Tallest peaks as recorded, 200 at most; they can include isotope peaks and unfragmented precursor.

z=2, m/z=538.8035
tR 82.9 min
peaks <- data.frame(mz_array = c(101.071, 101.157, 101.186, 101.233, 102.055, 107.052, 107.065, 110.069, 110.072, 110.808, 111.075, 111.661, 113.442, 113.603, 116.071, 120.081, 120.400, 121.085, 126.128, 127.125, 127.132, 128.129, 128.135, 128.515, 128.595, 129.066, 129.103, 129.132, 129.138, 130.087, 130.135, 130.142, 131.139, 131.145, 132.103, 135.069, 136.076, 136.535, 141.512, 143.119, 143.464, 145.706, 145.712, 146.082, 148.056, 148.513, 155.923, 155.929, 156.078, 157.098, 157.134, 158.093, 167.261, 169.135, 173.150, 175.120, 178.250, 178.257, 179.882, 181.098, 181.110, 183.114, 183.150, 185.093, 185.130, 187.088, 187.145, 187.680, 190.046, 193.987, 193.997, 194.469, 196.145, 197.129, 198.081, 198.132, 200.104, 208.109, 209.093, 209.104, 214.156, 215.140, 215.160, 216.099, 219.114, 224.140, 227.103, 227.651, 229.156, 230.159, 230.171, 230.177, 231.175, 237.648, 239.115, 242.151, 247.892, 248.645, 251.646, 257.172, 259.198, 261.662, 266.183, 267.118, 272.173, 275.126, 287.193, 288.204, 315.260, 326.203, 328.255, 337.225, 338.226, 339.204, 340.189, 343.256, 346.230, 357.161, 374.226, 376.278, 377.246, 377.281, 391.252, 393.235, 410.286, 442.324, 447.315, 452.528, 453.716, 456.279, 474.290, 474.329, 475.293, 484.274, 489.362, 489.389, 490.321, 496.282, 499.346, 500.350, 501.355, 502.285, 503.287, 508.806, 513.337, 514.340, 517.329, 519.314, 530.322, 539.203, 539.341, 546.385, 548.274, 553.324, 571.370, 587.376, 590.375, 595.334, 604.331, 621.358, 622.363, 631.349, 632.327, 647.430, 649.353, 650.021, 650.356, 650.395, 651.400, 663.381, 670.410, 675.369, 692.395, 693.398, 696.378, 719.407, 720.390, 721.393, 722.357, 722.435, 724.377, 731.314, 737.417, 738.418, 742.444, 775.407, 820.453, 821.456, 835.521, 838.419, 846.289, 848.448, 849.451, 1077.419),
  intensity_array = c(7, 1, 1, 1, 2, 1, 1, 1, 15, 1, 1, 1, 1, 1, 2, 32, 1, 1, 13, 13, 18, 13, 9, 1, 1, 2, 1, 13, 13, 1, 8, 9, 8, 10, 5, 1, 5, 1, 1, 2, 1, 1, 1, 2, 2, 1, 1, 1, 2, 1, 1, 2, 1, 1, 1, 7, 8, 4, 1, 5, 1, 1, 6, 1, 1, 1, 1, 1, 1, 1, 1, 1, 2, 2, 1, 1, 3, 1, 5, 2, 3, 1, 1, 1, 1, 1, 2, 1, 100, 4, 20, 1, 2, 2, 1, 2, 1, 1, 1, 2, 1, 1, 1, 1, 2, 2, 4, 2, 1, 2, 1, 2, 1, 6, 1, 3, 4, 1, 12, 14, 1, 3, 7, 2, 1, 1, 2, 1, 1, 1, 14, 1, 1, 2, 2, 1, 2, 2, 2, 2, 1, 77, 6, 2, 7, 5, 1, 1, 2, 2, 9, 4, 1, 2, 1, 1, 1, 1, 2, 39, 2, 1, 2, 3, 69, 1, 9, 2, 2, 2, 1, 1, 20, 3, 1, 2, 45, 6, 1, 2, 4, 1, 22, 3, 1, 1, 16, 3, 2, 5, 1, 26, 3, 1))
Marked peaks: 101.07 -> imm(Q), 120.08 -> imm(F), 121.09 -> imm(F) isotope, 126.13 -> reporter ion, 127.13 -> reporter ion, 127.13 -> reporter ion, 128.13 -> reporter ion, 128.14 -> reporter ion, 129.13 -> reporter ion, 129.14 -> reporter ion, 130.14 -> reporter ion, 130.14 -> reporter ion, 131.14 -> reporter ion, 131.15 -> reporter ion, 132.10 -> y1, 200.10 -> internal AQ, 216.10 -> internal SQ, 219.11 -> internal FA, 229.16 -> y2, 230.16 -> y2 isotope, 230.17 -> whole tag, 231.18 -> whole tag isotope, 259.20 -> a1, 287.19 -> b1, 339.20 -> y3-H2O, 340.19 -> y3-NH3, 346.23 -> a2, 374.23 -> b2, 474.29 -> a3, 475.29 -> a3 isotope, 484.27 -> b3-H2O, 502.29 -> b3, 503.29 -> b3 isotope, 621.36 -> a4, 622.36 -> a4 isotope, 631.35 -> b4-H2O, 632.33 -> b4-NH3, 649.35 -> b4, 650.36 -> b4 isotope, 692.40 -> a5, 693.40 -> a5 isotope, 720.39 -> b5, 721.39 -> b5 isotope, 820.45 -> a6, 821.46 -> a6 isotope, 848.45 -> b6, 849.45 -> b6 isotope
Rank 1: [+229.1629]-GSQFAQPL
ID confidence: 0.99
Lower-ranked matches: nothing close
PTMs: a TMT 6/10/11-plex tag on the N-terminus
Chemical formula: C46[13C]4H78N11[15N]O14
Calculated mass: 1075.5865 Da
Precursor mass error: +5.5 ppm
Explained intensity: 69%
Bonds covered: 7 of 7
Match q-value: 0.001
Organism: Desulfitobacterium hafniense
Specificity: one end was not made by the enzyme
Order taken from the database: none

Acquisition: Biological source: Desulfitobacterium hafniense DCB-2. Conditions of this sample: strain: DCB-2; material: cells; extract: OFF-Gel peptide fraction; fraction: 05. Proteolysis: trypsin. For these measurements the instrument was Orbitrap Fusion Lumos and fragmentation was done by HCD.